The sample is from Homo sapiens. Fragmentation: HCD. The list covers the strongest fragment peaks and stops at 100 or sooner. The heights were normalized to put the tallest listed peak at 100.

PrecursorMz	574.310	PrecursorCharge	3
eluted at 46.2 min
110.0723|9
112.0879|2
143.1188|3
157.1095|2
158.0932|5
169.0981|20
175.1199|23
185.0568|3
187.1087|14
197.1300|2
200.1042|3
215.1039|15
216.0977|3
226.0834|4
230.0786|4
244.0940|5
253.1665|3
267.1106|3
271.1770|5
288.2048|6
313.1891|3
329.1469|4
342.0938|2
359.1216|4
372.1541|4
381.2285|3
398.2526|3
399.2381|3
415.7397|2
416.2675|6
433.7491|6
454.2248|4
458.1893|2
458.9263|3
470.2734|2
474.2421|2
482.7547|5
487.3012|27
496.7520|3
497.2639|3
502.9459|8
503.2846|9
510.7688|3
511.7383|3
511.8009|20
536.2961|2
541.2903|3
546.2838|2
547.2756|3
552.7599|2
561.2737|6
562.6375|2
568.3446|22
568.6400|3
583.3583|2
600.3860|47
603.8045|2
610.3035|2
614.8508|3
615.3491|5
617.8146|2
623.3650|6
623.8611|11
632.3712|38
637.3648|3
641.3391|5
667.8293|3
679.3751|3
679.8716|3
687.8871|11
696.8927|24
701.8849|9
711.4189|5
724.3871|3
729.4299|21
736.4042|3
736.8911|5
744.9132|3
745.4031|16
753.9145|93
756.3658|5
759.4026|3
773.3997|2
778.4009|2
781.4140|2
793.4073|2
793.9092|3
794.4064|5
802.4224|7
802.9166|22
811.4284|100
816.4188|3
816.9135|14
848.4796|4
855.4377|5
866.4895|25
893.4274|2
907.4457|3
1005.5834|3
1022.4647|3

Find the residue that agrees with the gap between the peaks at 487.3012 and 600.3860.
Delta = 113.0848; match: leucine or isoleucine (L/I) (residue mass 113.0841).

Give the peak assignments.
175.12 y1 +R, 288.20 y2 +L, 416.27 y3 +Q, 487.30 y4 +A, 600.39 y5 +L, 729.43 y6 +E, 866.49 y7 +H, 433.75 y7^2, 511.80 y8^2 +R, 568.34 y9^2 +L, 632.37 y10^2 +Q, 696.89 y11^2 +E, 753.91 y12^2 +N, 502.95 y12^3, 811.43 y13^2 +D, 541.29 y13^3, 215.10 b2 +VD, 329.15 b3 +N, 458.19 b4 +E, 855.44 b7 +QLR, 496.75 b8^2 +H, 561.27 b9^2 +E, 617.81 b10^2 +L, 157.11 y1-18, 158.09 y1-17, 271.18 y2-17, 398.25 y3-18, 399.24 y3-17, 470.27 y4-17, 583.36 y5-17, 711.42 y6-18, 848.48 y7-18, 503.28 y8-17^2, 623.37 y10-18^2, 623.86 y10-17^2, 687.89 y11-18^2, 744.91 y12-18^2, 745.40 y12-17^2, 802.42 y13-18^2, 802.92 y13-17^2, 552.76 b9-17^2, 187.11 a2, 568.64 p-17^3, 200.10 AQ internal, 216.10 NE-28 internal, 226.08 NE-18 internal, 230.08 DN internal, 244.09 NE internal, 267.11 HE internal, 313.19 LAQ internal, 359.12 DNE internal, 372.15 NEQ internal, 536.30 LRHE internal, 110.07 immonium H, 112.09 immonium R-17

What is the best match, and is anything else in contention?
1) VDNEQLRHELAQLR	99%